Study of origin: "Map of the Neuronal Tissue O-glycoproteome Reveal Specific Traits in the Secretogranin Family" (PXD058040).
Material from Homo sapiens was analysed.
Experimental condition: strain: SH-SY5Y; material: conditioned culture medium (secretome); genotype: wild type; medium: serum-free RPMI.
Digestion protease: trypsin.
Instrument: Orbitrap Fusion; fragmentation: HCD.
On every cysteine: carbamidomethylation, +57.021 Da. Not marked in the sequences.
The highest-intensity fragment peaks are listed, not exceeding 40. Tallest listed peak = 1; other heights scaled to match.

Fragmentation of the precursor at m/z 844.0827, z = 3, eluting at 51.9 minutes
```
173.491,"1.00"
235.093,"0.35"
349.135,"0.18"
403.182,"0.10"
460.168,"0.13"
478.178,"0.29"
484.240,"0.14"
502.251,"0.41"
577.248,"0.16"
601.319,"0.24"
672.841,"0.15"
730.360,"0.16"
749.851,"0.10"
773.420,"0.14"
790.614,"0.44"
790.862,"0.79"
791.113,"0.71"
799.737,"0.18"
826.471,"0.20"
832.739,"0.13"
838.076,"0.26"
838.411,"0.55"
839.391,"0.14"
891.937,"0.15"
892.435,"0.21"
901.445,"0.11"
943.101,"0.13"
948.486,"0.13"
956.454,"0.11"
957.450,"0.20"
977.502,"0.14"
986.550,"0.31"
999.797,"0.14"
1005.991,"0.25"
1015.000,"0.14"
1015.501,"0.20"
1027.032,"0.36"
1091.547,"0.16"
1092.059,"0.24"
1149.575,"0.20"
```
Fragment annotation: y2 (235.09), y3 (349.14), y4 (478.18), y5 (577.25), y18^2 (1015.00), b4 (403.18), b5 (502.25), b6 (601.32), b7 (730.36), b18^2 (977.50), b19^2 (1027.03), b20^2 (1091.55), y4-H2O (460.17), y16-H2O^2 (891.94), y16-NH3^2 (892.44), y17-H2O^2 (956.45), y18-H2O^2 (1005.99), b5-H2O (484.24), p-H2O^3 (838.08), p-NH3^3 (838.41), y18^2+i (1015.50)
Suggested sequence: VSDTVVEPYNATLSVHQLVENTD
Confidence in the match: 0.90
Modifications: none | Elemental formula: C109H172N28O41 | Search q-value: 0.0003 | Specificity: one end was not made by the enzyme